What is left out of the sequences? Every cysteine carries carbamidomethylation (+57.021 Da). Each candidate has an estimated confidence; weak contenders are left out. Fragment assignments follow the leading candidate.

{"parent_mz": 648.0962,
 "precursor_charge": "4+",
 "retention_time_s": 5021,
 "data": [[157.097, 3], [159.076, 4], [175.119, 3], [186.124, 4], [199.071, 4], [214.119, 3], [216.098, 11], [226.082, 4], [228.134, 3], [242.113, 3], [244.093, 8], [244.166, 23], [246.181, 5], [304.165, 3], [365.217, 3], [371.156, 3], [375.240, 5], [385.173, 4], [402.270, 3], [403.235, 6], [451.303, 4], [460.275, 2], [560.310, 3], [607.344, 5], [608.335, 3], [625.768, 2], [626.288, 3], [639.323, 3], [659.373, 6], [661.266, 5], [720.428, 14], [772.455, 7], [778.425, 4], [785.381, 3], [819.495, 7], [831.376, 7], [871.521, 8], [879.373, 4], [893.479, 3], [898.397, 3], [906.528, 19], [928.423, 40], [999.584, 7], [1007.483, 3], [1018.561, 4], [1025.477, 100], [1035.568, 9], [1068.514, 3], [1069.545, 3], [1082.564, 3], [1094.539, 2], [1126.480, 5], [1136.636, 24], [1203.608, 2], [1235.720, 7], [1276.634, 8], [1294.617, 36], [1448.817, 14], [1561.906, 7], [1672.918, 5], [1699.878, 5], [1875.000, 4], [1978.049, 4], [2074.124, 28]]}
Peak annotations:
  216.098 a2
  226.082 b2-H2O
  244.093 b2
  244.166 y2
  385.173 PTAD internal
  560.310 y10-NH3^2
  659.373 y6
  772.455 y7
  785.381 b8
  871.521 y8
  999.584 y9
  1136.636 y10
  1235.720 y11
  1448.817 y13
  1561.906 y14
  1672.918 y15-NH3
  2074.124 y19
Top hit: NESGKPTADQLNVVHQVLSNTLPK (prob. 99%)
Chemical formula: C111H185N33O38
Monoisotopic mass: 2588.3558 Da
Mass error: -0.1 ppm
Intensity explained: 31%
Cleavages seen: 12 of 23
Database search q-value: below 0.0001
Measured neutral mass: 2588.356 Da

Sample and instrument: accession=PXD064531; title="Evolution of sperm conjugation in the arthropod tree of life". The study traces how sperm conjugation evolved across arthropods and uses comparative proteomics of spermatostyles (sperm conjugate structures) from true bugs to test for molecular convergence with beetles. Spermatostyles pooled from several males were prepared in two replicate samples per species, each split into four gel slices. Sample conditions: organism: Cuerna striata; material: spermatostyles (pooled from several males); extract: SDS-PAGE gel slice, in-gel tryptic digest; fraction: gel slice 4. Peptides were produced with trypsin as the protease. The instrument was Orbitrap Fusion Lumos.